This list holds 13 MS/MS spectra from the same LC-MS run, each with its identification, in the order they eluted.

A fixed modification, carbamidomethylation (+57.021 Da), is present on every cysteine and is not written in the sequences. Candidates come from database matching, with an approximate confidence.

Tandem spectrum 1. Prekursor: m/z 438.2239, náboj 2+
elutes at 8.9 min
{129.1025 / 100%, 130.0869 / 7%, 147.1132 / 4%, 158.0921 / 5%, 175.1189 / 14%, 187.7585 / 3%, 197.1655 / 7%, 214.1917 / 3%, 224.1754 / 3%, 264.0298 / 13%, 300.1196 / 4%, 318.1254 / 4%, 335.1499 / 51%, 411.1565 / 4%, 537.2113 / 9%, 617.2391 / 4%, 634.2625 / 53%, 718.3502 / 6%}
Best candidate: KIPSDCR
Chance of being right: 99%
Error: +0.2 ppm
Source protein: Large ribosomal subunit protein uL2 (rplB, B4F1I7)
Position in protein: 183-189
Taxon: Proteus mirabilis
Assigned peaks:
y(1)-17	158.0921
y(1)	175.1189
a(2)	214.1917
b(2)-18	224.1754
internal-PSD	300.1196
y(2)-17	318.1254
y(2)	335.1499
y(4)	537.2113
y(5)-17	617.2391
y(5)	634.2625

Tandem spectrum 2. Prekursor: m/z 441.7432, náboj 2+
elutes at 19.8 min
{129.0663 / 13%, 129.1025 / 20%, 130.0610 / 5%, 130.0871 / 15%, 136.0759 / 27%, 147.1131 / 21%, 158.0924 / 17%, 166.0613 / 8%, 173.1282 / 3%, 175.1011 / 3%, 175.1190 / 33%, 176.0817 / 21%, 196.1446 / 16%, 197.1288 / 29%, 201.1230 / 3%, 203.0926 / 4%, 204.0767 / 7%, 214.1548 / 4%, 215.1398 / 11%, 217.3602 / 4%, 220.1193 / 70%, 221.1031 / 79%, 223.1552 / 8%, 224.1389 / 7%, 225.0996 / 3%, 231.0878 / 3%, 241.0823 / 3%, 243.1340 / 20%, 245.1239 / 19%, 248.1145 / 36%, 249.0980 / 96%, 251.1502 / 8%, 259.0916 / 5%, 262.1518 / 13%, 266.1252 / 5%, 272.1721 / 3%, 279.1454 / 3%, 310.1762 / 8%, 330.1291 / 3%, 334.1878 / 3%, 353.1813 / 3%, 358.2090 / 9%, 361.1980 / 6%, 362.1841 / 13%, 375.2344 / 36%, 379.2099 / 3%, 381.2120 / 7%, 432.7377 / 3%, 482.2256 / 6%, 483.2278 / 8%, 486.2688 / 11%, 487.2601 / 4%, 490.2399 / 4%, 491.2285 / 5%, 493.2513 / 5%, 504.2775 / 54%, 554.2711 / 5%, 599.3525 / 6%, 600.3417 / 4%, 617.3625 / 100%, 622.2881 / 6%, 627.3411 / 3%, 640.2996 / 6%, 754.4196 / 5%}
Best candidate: QHLELSR
Chance of being right: 99%
Error: -0.1 ppm
Source protein: Tryptophan--tRNA ligase (trpS, B4F0B6)
Position in protein: 160-166
Taxon: Proteus mirabilis
Assigned peaks:
y(1)-17	158.0924
internal-LS-28	173.1282
y(1)	175.1190
internal-LS	201.1230
internal-LE-28	215.1398
internal-HL-28	223.1552
internal-LE	243.1340
y(2)-17	245.1239
b(2)-18	248.1145
b(2)-17	249.0980
internal-HL	251.1502
y(2)	262.1518
b(2)	266.1252
y(3)-17	358.2090
b(3)-18	361.1980
b(3)-17	362.1841
y(3)	375.2344
b(3)	379.2099
precursor-18^2	432.7377
y(4)-18	486.2688
b(4)-18	490.2399
b(4)-17	491.2285
y(4)	504.2775
y(5)-18	599.3525
y(5)-17	600.3417
y(5)	617.3625
y(6)	754.4196

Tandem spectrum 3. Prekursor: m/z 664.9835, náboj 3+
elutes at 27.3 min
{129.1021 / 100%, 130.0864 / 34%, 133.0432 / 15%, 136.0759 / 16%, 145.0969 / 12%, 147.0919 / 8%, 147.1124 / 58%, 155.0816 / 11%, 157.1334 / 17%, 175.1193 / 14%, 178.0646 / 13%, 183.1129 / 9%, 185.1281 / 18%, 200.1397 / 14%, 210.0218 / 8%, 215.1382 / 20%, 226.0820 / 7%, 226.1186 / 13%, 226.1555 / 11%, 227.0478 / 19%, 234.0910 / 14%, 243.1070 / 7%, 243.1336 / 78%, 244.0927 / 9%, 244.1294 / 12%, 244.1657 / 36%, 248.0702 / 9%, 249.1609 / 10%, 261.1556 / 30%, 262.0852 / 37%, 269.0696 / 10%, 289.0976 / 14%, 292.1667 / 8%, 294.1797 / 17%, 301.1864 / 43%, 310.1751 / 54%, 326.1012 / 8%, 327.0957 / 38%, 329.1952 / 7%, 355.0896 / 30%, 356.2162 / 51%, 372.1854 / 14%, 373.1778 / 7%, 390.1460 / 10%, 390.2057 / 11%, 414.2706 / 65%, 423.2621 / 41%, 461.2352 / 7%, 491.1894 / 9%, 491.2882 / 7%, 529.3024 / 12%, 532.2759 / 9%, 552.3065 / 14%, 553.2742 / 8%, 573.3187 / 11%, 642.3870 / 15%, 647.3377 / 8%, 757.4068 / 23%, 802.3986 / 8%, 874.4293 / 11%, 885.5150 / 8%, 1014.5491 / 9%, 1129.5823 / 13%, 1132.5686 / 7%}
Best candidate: TCQVSCKDEKDLDLGPK
Chance of being right: 99%
Error: -0.3 ppm
Source protein: Anaerobic dimethyl sulfoxide reductase chain B (dmsB, B4EZ03)
Position in protein: 18-34
Taxon: Proteus mirabilis
Assigned peaks:
y(1)-18	129.1021
y(1)-17	130.0864
imm. C(cam)	133.0432
y(1)	147.1124
y(2)-18	226.1555
a(2)	234.0910
y(2)	244.1657
b(2)	262.0852
y(3)	301.1864
b(3)	390.1460
y(4)	414.2706
internal-SCKD	491.1894
y(5)	529.3024
y(6)	642.3870
y(7)	757.4068
y(14)^2	802.3986
y(8)	885.5150
y(9)	1014.5491
y(10)	1129.5823

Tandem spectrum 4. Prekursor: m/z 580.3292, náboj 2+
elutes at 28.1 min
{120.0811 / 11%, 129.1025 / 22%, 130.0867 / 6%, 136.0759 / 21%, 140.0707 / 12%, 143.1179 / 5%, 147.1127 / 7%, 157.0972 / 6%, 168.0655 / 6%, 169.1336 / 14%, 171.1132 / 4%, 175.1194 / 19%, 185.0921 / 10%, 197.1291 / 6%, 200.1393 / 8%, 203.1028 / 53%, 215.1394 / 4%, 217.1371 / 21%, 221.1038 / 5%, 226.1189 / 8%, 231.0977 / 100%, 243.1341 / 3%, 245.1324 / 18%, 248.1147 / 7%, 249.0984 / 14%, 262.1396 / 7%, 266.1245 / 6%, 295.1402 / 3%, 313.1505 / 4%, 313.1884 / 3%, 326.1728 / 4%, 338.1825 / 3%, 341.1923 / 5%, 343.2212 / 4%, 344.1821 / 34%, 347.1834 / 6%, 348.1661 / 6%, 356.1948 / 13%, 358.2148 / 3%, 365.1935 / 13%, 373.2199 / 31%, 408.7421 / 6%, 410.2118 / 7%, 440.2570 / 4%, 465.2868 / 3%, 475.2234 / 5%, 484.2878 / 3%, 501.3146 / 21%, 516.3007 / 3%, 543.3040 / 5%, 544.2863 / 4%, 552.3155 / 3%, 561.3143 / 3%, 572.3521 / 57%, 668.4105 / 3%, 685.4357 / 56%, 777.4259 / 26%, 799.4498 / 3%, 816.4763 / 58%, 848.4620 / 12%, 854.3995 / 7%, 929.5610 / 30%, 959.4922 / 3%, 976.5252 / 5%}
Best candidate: TEIMLAKPTR
Chance of being right: 99%
Error: +0.7 ppm
Source protein: Cytosine deaminase (codA, B4EX92)
Position in protein: 412-421
Taxon: Proteus mirabilis
Assigned peaks:
y(1)	175.1194
internal-AK	200.1393
a(2)	203.1028
internal-EI-28	215.1394
internal-IM-28	217.1371
b(2)	231.0977
internal-EI	243.1341
internal-IM	245.1324
b(3)-18	326.1728
y(6)^2	343.2212
b(3)	344.1821
y(3)-17	356.1948
internal-IML	358.2148
y(3)	373.2199
y(7)^2	408.7421
y(8)^2	465.2868
b(4)	475.2234
y(4)-17	484.2878
y(4)	501.3146
y(5)	572.3521
y(6)-17	668.4105
y(6)	685.4357
y(7)-17	799.4498
y(7)	816.4763
y(8)	929.5610
Probable co-eluting peptide: SPQAPQTIYR/2 at m/z 580.81, with b(2) 185.0921, b(3) 313.1505, y(2) 338.1825, y(4) 552.3155, y(6) 777.4259, y(7) 848.4620, y(8) 976.5252

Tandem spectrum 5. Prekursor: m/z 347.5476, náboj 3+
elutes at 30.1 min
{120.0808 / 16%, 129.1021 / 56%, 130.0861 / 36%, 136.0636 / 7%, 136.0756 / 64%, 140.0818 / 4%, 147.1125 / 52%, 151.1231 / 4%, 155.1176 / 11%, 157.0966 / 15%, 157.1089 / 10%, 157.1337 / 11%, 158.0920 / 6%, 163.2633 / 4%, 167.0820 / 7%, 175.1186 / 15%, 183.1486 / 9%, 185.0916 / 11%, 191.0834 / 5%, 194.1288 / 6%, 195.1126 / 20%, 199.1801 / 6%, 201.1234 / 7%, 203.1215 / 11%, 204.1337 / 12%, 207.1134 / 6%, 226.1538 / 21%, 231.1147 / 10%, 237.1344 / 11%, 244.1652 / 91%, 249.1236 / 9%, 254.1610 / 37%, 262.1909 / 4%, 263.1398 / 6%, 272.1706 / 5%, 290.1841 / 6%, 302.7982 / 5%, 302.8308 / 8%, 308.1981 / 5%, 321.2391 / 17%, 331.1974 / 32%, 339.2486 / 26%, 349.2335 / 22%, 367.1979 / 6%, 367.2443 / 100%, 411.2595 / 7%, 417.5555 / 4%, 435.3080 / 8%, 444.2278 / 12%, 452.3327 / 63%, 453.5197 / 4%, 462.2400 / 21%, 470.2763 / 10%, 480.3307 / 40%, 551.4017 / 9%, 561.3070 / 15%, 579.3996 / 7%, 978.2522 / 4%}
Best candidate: RPLIVMSPK
Chance of being right: 99%
Error: -0.2 ppm
Source protein: 2-oxoglutarate dehydrogenase E1 component (sucA, B4ESQ9)
Position in protein: 772-780
Taxon: Proteus mirabilis
Assigned peaks:
y(1)-18	129.1021
y(1)-17	130.0861
y(1)	147.1125
y(3)-18^2	157.0966
internal-SP-18	167.0820
b(3)-18^2	175.1186
internal-SP	185.0916
internal-VM-28	203.1215
y(2)-18	226.1538
internal-VM	231.1147
b(2)-17	237.1344
y(2)	244.1652
b(2)	254.1610
y(3)	331.1974
a(3)	339.2486
b(3)-18	349.2335
b(3)	367.2443
y(4)-18	444.2278
a(4)	452.3327
y(4)	462.2400
b(4)	480.3307
a(5)	551.4017
y(5)	561.3070
b(5)	579.3996

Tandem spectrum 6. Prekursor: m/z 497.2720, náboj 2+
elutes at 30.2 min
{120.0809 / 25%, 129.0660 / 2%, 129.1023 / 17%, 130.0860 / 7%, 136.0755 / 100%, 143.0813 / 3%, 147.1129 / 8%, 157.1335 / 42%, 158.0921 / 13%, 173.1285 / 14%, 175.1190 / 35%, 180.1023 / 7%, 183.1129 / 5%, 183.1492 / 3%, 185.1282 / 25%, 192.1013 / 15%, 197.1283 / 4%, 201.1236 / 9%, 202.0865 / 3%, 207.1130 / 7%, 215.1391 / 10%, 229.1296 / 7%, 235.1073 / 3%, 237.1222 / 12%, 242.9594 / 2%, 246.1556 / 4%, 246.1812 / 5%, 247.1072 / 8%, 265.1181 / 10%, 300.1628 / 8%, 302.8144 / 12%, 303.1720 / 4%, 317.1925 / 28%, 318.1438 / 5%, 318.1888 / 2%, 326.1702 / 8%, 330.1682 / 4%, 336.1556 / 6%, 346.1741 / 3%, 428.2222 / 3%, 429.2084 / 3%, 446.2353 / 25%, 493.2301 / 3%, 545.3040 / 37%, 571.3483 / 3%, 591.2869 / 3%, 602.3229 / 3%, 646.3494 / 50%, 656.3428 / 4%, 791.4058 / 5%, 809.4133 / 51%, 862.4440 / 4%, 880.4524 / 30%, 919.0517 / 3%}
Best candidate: IAYTVEAAR
Chance of being right: 99%
Error: +0.4 ppm
Source protein: DNA-directed RNA polymerase subunit alpha (rpoA, B4F1K9)
Position in protein: 183-191
Taxon: Proteus mirabilis
Assigned peaks:
imm. Y	136.0755
internal-AA	143.0813
a(2)	157.1335
y(1)-17	158.0921
internal-TV-28	173.1285
y(1)	175.1190
internal-TV-18	183.1129
b(2)	185.1282
internal-TV	201.1236
internal-AY-28	207.1130
y(2)-17	229.1296
internal-AY	235.1073
internal-YT-28	237.1222
y(2)	246.1556
internal-YT-18	247.1072
internal-YT	265.1181
y(3)-17	300.1628
y(3)	317.1925
internal-AYT-18	318.1438
internal-TVE	330.1682
internal-AYT	336.1556
y(4)-18	428.2222
y(4)-17	429.2084
y(4)	446.2353
internal-YTVE	493.2301
y(5)	545.3040
y(6)	646.3494
y(7)-18	791.4058
y(7)	809.4133
y(8)-18	862.4440
y(8)	880.4524

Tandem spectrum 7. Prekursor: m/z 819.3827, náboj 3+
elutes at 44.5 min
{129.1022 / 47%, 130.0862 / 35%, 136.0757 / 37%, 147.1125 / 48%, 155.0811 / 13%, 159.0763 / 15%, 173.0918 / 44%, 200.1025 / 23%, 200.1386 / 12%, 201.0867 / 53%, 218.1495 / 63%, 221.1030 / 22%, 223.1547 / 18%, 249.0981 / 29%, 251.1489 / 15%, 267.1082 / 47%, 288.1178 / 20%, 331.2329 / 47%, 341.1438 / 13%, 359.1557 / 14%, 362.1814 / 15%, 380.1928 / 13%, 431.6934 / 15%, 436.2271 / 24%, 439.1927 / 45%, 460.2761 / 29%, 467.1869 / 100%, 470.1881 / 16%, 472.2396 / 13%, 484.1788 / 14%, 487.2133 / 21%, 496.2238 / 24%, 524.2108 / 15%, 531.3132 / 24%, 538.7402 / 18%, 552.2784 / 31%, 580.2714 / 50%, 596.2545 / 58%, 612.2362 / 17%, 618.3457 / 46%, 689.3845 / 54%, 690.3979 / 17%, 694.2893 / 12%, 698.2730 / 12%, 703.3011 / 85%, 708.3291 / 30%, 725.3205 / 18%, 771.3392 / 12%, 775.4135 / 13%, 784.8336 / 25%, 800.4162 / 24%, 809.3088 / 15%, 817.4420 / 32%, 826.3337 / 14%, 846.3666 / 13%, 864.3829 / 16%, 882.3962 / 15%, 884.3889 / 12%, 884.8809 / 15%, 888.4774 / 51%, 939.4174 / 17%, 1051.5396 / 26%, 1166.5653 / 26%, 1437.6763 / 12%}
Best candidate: AEEHIQSSHGDVDYAQASAELAK
Chance of being right: 99%
Error: +0.5 ppm
Source protein: ATP synthase epsilon chain (atpC, B4F0E8)
Position in protein: 103-125
Taxon: Proteus mirabilis
Assigned peaks:
y(1)-18	129.1022
y(1)-17	130.0862
imm. Y	136.0757
y(1)	147.1125
internal-AS	159.0763
a(2)	173.0918
internal-AQ	200.1025
y(2)-18	200.1386
b(2)	201.0867
y(2)	218.1495
internal-HI-28	223.1547
internal-EH-18	249.0981
internal-HI	251.1489
internal-EH	267.1082
internal-SAE	288.1178
y(3)	331.2329
internal-ASAE	359.1557
internal-EHI-18	362.1814
internal-EHI	380.1928
y(9)-17^2	436.2271
a(4)	439.1927
y(4)	460.2761
b(4)	467.1869
y(5)	531.3132
b(10)^2	538.7402
a(5)	552.2784
b(5)	580.2714
b(11)^2	596.2545
y(6)	618.3457
y(7)	689.3845
b(13)-18^2	694.2893
b(13)^2	703.3011
b(6)	708.3291
b(14)^2	784.8336
y(8)-17	800.4162
y(8)	817.4420
b(8)-18	864.3829
b(8)	882.3962
b(16)^2	884.3889
y(9)	888.4774
y(10)	1051.5396
y(11)	1166.5653
y(14)	1437.6763

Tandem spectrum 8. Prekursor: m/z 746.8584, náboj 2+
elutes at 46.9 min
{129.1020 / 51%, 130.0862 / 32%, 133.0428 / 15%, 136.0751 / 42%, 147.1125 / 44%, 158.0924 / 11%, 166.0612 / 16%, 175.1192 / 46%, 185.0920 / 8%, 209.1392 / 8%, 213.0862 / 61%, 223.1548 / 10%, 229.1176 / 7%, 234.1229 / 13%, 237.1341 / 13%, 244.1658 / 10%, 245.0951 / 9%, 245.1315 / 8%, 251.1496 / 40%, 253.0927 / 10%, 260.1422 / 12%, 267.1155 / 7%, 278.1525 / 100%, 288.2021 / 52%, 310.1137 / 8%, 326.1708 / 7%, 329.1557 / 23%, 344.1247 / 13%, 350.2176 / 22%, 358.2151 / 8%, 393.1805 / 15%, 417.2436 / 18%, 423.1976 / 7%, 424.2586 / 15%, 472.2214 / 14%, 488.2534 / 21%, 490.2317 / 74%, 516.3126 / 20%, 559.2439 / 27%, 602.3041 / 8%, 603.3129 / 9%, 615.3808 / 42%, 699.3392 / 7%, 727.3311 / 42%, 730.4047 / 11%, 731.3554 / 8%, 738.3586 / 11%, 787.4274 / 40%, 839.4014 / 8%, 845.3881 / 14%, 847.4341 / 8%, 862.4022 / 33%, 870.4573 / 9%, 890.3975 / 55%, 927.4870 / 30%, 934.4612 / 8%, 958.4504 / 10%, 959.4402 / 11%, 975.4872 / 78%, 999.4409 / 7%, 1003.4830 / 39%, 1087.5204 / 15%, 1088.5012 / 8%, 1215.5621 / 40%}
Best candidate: RGDTEPAYLPDMK
Chance of being right: 99%
Error: -0.4 ppm
Source protein: Cell division topological specificity factor (minE, B4EVV5)
Position in protein: 31-43
Taxon: Proteus mirabilis
Assigned peaks:
y(1)-18	129.1020
y(1)-17	130.0862
imm. Y	136.0751
y(1)	147.1125
y(2)-18	260.1422
y(2)	278.1525
internal-LPD	326.1708
b(3)	329.1557
internal-PDM	344.1247
y(3)	393.1805
y(4)-18	472.2214
y(4)	490.2317
b(5)	559.2439
y(5)	603.3129
a(7)	699.3392
b(7)	727.3311
a(8)	862.4022
b(8)	890.3975
y(8)	934.4612
a(9)	975.4872
b(9)	1003.4830
b(11)	1215.5621
Probable co-eluting peptide: LHVHDENNECGM(+15.99)GDVVEIR/3 at m/z 747.00, with y(1) 175.1192, b(2) 251.1496, y(2) 288.2021, b(3) 350.2176, y(3) 417.2436, y(4) 516.3126, b(5) 602.3041, y(5) 615.3808, y(6) 730.4047, y(7) 787.4274, b(7) 845.3881

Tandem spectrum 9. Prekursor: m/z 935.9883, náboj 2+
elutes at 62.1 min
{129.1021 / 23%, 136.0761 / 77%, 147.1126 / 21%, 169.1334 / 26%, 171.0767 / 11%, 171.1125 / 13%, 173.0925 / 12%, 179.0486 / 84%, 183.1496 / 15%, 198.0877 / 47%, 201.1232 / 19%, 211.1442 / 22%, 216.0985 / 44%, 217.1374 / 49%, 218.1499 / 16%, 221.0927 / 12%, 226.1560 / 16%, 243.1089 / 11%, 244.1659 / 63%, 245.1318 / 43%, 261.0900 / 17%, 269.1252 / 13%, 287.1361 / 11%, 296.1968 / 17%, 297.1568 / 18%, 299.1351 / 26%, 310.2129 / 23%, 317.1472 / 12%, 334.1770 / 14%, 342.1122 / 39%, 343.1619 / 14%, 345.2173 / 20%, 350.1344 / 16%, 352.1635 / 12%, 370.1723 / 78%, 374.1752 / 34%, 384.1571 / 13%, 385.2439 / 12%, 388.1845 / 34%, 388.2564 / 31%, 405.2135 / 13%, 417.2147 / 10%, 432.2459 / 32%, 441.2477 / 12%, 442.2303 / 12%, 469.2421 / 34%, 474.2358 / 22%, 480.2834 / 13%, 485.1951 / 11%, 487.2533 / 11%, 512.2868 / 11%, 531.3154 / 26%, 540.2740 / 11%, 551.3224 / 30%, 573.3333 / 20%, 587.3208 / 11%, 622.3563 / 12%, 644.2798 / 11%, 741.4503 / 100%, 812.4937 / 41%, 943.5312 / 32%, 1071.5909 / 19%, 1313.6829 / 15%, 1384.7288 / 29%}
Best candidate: ATNTVANQQMAPLVSTPK
Chance of being right: 99%
Error: +0.1 ppm
Source protein: N-acetylmuramoyl-L-alanine amidase (amiB, B4F202)
Position in protein: 136-153
Taxon: Proteus mirabilis
Assigned peaks:
y(1)-18	129.1021
y(1)	147.1126
b(2)	173.0925
y(2)-18	226.1560
y(2)	244.1659
b(3)-18	269.1252
b(3)	287.1361
internal-TNT-18	299.1351
internal-PLV	310.2129
internal-TNT	317.1472
y(3)	345.2173
b(4)-18	370.1723
b(4)	388.1845
y(4)	432.2459
b(5)-18	469.2421
b(5)	487.2533
y(5)	531.3154
b(6)-18	540.2740
y(7)	741.4503
y(8)	812.4937
y(9)	943.5312
y(10)	1071.5909
y(12)	1313.6829
y(13)	1384.7288

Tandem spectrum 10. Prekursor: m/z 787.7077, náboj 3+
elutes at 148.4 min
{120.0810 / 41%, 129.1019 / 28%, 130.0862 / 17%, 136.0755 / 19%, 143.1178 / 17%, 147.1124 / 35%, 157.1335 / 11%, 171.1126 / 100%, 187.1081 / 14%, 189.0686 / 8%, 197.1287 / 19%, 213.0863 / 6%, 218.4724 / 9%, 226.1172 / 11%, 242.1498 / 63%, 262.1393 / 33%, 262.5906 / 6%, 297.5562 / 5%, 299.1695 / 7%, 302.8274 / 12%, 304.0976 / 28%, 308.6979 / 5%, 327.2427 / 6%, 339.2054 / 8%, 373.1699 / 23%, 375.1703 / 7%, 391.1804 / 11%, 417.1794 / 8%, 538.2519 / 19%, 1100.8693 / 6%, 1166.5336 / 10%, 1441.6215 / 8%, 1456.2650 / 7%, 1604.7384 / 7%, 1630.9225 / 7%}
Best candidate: IGALGMDVYENERDLFFEDK
Chance of being right: 90%
Error: +0.8 ppm
Source protein: D-lactate dehydrogenase (ldhA, B4ETR2)
Position in protein: 254-273
Taxon: Proteus mirabilis
Assigned peaks:
imm. F	120.0810
y(1)-18	129.1019
y(1)-17	130.0862
imm. Y	136.0755
a(2)	143.1178
y(1)	147.1124
b(2)	171.1126
internal-GM	189.0686
b(3)	242.1498
y(2)	262.1393
internal-GALG	299.1695
internal-GMD	304.0976
y(3)-18	373.1699
y(3)	391.1804
internal-LGMD	417.1794
y(4)	538.2519

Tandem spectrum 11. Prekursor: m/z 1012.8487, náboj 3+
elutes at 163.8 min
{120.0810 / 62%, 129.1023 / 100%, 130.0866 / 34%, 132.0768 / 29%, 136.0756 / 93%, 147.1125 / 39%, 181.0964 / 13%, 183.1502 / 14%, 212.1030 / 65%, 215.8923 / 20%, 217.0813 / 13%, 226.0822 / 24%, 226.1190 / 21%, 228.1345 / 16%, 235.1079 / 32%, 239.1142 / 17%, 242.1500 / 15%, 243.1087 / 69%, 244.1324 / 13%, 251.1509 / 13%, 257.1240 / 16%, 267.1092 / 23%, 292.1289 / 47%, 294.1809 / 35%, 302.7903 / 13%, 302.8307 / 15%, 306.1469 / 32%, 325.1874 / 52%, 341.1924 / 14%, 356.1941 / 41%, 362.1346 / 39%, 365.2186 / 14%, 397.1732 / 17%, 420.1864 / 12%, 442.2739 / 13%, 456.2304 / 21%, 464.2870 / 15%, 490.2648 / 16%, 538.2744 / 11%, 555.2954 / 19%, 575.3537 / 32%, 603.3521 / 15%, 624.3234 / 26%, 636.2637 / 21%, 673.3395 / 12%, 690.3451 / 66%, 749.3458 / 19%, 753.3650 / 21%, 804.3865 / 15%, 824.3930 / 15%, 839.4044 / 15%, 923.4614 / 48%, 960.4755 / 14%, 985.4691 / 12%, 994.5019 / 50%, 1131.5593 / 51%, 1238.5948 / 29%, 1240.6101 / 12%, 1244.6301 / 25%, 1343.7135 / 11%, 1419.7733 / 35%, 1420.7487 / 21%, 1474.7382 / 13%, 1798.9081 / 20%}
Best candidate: DTYQQLFDKVPNIMVIHAGLECGLFK
Chance of being right: 99%
Error: -0.2 ppm
Source protein: Cytosol non-specific dipeptidase (pepD, B4EUU6)
Position in protein: 413-438
Taxon: Proteus mirabilis
Assigned peaks:
imm. F	120.0810
y(1)-18	129.1023
y(1)-17	130.0866
imm. Y	136.0756
y(1)	147.1125
b(2)	217.0813
internal-AGL	242.1500
y(2)	294.1809
internal-PNI	325.1874
b(3)-18	362.1346
internal-YQQ	420.1864
internal-PNIM	456.2304
y(4)	464.2870
internal-FDKV	490.2648
internal-PNIMV	555.2954
y(5)	624.3234
b(5)	636.2637
b(6)	749.3458
y(6)	753.3650
y(8)	923.4614
y(9)	994.5019
y(10)	1131.5593
b(10)	1238.5948
y(11)	1244.6301
y(12)	1343.7135
y(13)	1474.7382
y(16)	1798.9081
Probable co-eluting peptide: NQLVSAYIRPLVFIGDVGMGVNPPEGYK/3 at m/z 1011.87, with b(2) 243.1087, b(3) 356.1941, y(6) 690.3451, y(7) 804.3865, y(9) 960.4755

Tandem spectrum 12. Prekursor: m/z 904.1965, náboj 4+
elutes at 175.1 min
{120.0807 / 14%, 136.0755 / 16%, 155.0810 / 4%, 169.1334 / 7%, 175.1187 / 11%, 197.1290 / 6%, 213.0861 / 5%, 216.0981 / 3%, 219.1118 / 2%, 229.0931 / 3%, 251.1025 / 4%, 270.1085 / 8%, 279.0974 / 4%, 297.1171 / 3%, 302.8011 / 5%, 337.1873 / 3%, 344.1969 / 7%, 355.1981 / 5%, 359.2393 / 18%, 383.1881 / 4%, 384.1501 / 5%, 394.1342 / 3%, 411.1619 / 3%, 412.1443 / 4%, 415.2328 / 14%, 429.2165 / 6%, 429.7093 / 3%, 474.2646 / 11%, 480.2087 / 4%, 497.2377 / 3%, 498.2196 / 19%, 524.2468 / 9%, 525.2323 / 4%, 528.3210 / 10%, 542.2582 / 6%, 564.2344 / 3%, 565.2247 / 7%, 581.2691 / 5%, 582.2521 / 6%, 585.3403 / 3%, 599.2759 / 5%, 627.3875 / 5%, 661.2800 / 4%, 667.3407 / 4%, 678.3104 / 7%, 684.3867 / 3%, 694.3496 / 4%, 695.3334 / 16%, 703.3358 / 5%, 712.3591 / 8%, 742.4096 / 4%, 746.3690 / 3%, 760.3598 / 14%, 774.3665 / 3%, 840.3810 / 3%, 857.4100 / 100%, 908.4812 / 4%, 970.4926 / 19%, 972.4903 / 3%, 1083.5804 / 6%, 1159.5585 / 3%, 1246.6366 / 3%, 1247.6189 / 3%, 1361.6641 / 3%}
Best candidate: EANNLGIPVFAIVDTNSDPDGIDYIIPGNDDAIR
Chance of being right: 90%
Error: -0.4 ppm
Source protein: Small ribosomal subunit protein uS2 (rpsB, B4F2D3)
Position in protein: 175-208
Taxon: Proteus mirabilis
Assigned peaks:
imm. F	120.0807
imm. Y	136.0755
internal-PG	155.0810
internal-PV-28	169.1334
y(1)	175.1187
internal-PV	197.1290
internal-DP	213.0861
internal-TN	216.0981
internal-FA	219.1118
internal-NN	229.0931
internal-DY-28	251.1025
internal-PDG	270.1085
internal-DY	279.0974
b(3)-18	297.1171
internal-PVF	344.1969
y(3)	359.2393
internal-PGND	384.1501
b(4)-18	411.1619
b(4)-17	412.1443
internal-PVFA	415.2328
y(4)	474.2646
internal-PDGID	498.2196
b(5)-18	524.2468
b(5)-17	525.2323
b(5)	542.2582
b(6)-18	581.2691
b(6)-17	582.2521
b(6)	599.2759
internal-PVFAIV	627.3875
internal-PDGIDY	661.2800
b(7)-18	694.3496
b(7)-17	695.3334
y(6)	703.3358
b(7)	712.3591
y(7)	760.3598
y(8)-17	840.3810
y(8)	857.4100
b(9)	908.4812
y(9)	970.4926
y(10)	1083.5804
y(11)	1246.6366
y(12)	1361.6641

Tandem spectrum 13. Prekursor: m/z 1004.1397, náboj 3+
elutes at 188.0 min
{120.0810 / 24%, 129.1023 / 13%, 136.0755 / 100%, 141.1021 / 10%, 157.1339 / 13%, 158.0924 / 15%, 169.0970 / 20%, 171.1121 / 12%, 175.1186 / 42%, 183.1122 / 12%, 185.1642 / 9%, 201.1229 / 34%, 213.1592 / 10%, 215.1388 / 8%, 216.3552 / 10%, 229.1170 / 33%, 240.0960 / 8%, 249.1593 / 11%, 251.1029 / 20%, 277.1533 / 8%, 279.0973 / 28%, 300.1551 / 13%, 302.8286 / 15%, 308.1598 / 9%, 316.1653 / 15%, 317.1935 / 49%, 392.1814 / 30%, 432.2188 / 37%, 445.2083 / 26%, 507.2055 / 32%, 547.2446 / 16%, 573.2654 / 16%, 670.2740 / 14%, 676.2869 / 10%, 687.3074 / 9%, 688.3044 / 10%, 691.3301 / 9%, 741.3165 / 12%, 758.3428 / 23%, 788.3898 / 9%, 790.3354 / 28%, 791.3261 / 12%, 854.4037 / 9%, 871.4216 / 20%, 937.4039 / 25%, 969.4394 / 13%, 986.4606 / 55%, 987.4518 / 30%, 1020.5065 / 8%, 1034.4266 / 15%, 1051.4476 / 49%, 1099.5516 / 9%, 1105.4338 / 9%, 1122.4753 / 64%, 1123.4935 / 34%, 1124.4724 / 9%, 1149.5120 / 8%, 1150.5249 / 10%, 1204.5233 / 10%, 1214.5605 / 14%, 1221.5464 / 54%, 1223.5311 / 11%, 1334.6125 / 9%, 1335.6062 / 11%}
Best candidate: EVPAFEQNAIDYLDAIVANFNEDDAAR
Chance of being right: 99%
Error: -0.6 ppm
Source protein: Adenylosuccinate lyase (purB, B4EVG0)
Position in protein: 55-81
Taxon: Proteus mirabilis
Assigned peaks:
imm. F	120.0810
imm. Y	136.0755
internal-PA-28	141.1021
y(1)-17	158.0924
internal-PA	169.0970
internal-VA	171.1121
y(1)	175.1186
internal-IV-28	185.1642
a(2)	201.1229
internal-IV	213.1592
b(2)	229.1170
internal-YL-28	249.1593
internal-DY-28	251.1029
internal-YL	277.1533
internal-DY	279.0973
internal-AID	300.1551
b(3)-18	308.1598
internal-PAF	316.1653
y(3)	317.1935
internal-IDY	392.1814
y(4)	432.2188
internal-PAFE	445.2083
internal-DYLD	507.2055
y(5)	547.2446
internal-PAFEQ	573.2654
y(6)	676.2869
internal-PAFEQN	687.3074
y(7)	790.3354
y(8)	937.4039
b(9)-17	969.4394
b(9)	986.4606
y(9)-17	1034.4266
y(9)	1051.4476
b(10)	1099.5516
y(10)-17	1105.4338
y(10)	1122.4753
y(11)-17	1204.5233
b(11)	1214.5605
y(11)	1221.5464
y(12)	1334.6125
y(12) 13C	1335.6062

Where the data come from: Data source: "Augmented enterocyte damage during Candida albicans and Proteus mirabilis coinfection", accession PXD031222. Species listed for the study: Candida albicans and Proteus mirabilis HI4320. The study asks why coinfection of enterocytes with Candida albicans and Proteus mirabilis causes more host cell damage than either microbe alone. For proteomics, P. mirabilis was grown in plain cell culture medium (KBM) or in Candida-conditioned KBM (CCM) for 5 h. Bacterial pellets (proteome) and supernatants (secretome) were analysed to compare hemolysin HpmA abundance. Experimental condition: strain: HI4320; medium: KBM cell culture medium; treatment: none (unconditioned medium); time: 5 h. Proteolysis was carried out with trypsin. The peptides were measured on Q Exactive HF.